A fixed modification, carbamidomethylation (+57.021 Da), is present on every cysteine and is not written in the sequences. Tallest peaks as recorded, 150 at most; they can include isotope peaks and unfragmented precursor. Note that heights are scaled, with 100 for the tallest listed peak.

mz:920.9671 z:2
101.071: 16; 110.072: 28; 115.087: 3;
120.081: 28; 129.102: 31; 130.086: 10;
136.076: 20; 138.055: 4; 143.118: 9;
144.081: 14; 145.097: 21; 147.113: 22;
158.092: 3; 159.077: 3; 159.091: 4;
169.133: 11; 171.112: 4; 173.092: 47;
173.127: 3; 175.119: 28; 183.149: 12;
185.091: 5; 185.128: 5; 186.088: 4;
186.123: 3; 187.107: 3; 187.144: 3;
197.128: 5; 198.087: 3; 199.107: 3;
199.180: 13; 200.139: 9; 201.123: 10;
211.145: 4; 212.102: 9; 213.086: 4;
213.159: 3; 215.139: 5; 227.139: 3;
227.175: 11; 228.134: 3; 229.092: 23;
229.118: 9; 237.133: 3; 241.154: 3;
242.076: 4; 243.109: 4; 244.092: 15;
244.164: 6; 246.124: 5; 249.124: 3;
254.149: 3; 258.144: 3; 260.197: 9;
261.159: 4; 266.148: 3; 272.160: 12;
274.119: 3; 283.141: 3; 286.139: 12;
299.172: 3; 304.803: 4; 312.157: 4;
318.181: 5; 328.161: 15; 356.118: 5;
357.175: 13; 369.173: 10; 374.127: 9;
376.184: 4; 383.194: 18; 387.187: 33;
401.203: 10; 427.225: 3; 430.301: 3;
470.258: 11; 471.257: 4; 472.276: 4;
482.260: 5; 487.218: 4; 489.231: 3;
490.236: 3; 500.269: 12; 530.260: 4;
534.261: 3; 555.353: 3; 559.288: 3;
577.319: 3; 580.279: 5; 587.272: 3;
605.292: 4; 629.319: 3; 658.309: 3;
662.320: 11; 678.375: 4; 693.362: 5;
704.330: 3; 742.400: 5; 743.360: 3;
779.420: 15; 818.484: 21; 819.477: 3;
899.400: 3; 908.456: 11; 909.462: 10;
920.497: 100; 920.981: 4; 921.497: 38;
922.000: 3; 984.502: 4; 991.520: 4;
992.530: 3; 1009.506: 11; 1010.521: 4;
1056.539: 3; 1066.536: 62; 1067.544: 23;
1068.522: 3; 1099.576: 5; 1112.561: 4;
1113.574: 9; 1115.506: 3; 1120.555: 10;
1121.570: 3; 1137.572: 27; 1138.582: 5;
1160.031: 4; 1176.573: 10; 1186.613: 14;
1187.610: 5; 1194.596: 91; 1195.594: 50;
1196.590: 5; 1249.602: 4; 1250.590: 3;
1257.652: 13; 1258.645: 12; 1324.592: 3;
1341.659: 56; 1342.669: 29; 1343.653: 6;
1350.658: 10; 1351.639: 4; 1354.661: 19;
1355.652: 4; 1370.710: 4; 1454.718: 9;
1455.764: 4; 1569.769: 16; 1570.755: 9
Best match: TAVDLFGAGTETTSTTLR
Match probability: 99%
Calculated monoisotopic mass: 1839.9214 Da
Mass error: -1.0 ppm
Share of listed intensity explained: 47%
Protein: Cytochrome P450 2C9 (CYP2C9, P11712)
Protein's organism: Homo sapiens
Observed mass: 1839.920 Da
Peak labels:
ion	m/z
imm F	120.081
AV-28 internal	143.118
a2	145.097
y1-17	158.092
GT internal	159.077
AV internal	171.112
b2	173.092
y1	175.119
GAG internal	186.088
TL-28 internal	187.144
TL-18 internal	197.128
DL-28 internal	201.123
TL internal	215.139
DL internal	229.118
a3	244.164
b3-18	254.149
LF internal	261.159
b3	272.160
AVD internal	286.139
LFG internal	318.181
b4-18	369.173
DLF internal	376.184
b4	387.187
a5	472.276
b5-18	482.260
b5	500.269
b6-18	629.319
y13-18^2	662.320
y6	678.375
y7	779.420
y8	908.456
y8 13C	909.462
y9	1009.506
y10	1066.536
y10 13C	1067.544
y11-17	1120.555
y11	1137.572
y11 13C	1138.582
y12-18	1176.573
y12	1194.596
y12 13C	1195.594
y12 13C2	1196.590
y13	1341.659
y13 13C	1342.669
b14	1351.639
y15	1569.769

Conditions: Species of origin: Homo sapiens. Experimental condition: material: liver tissue; method: LC-MS/MS, Q Exactive HF. Fragmentation method: HCD.